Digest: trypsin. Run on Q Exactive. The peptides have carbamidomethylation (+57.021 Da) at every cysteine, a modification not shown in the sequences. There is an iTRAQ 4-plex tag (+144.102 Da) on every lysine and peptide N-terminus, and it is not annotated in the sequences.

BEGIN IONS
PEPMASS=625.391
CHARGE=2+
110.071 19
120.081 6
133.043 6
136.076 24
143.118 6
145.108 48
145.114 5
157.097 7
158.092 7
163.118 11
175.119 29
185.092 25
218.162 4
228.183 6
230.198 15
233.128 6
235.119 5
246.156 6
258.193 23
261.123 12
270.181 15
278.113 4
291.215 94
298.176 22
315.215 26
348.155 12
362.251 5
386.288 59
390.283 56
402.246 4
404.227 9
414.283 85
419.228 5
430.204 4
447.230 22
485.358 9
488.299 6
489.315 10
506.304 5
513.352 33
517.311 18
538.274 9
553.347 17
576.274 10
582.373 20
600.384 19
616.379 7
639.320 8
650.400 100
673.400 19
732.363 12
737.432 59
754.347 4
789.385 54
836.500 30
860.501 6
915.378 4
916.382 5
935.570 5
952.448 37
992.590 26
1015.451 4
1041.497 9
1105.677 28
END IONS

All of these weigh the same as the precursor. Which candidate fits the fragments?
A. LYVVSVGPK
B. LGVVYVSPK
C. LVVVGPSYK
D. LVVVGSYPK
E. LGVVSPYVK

E, sequence LGVVSPYVK. For the b and y ions, the match counts are 3 for A, 9 for B, 3 for C, 3 for D and 14 for E.

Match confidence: 0.99
Matched peaks:
y1 291.215
y2 390.283
y3 553.347
y4 650.400
y5 737.432
y6 836.500
y7 935.570
y8 992.590
b1 258.193
b2 315.215
b3 414.283
b4 513.352
b5 600.384
b7 860.501
b5-H2O 582.373
a1 230.198
a3 386.288
a4 485.358
int(GV) 157.097
int(SP) 185.092
int(PY-CO) 233.128
int(PY) 261.123
int(SPY) 348.155
immonium Y 136.076
tag ion 145.108